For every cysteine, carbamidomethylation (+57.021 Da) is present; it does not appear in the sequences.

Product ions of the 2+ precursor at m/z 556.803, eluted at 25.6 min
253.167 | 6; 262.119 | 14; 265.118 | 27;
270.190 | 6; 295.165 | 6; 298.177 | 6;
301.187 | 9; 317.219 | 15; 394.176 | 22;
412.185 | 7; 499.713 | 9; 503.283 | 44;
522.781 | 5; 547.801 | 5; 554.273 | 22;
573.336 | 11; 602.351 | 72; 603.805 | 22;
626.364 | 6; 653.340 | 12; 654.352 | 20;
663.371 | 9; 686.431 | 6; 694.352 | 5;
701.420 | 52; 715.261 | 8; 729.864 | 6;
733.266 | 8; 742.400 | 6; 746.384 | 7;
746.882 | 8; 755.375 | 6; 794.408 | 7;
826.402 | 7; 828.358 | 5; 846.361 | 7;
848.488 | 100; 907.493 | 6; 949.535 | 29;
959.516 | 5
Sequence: YTFVVGEGLK
Probability: 99%
Other possibilities: nothing close
Elemental formula: C53H81N11O15 | Theoretical neutral mass: 1111.5914 Da | Intensity explained: 59% | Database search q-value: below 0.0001 | Source protein: thioredoxin-dependent peroxiredoxin (MXAN_6310, Q1CYT8) | Position in protein: 129-138 | Precursor neutral mass: 1111.591 Da | Order not fixed by the main ion series: G6-E7, G8-K10
Peak labels: 265.118 [b2+] | 317.219 [y3+] | 394.176 [b3-H2O+] | 412.185 [b3+] | 503.283 [y5+] | 547.801 [precursor-H2O++] | 602.351 [y6+] | 701.420 [y7+] | 848.488 [y8+] | 949.535 [y9+]

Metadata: Source species: Myxococcus xanthus DK 1622. Recorded for this sample: strain: DK1622 background; material: cells. Digestion: trypsin. MS2 spectra: HCD, acquired on Orbitrap Exploris 480.